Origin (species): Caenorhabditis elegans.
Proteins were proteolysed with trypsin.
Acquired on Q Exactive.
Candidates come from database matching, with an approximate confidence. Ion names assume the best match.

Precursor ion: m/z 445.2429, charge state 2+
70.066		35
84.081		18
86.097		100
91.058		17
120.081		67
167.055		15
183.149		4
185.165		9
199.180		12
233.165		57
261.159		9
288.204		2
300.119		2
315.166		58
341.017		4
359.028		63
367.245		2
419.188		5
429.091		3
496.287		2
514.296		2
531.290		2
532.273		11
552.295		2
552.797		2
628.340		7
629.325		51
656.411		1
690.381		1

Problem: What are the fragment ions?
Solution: 419.188 y3, 532.273 y4, 629.325 y5, 315.166 y5^2+, 261.159 b2, 233.165 a2, 367.245 PLR internal, 496.287 PLRE internal, 70.066 Imm-P, 86.097 Imm-L/I, 120.081 Imm-F

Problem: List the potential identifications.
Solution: FLPLRED [85%]

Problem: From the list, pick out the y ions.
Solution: y3, y4 and y5.

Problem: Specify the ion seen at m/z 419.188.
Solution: The ion y3 gives the peak at m/z 419.188; it corresponds to the last 3 residues (RED), charge 1+.

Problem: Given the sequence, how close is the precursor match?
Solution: Computed m/z 445.2425, giving +0.8 ppm error.

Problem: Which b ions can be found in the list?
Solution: b2.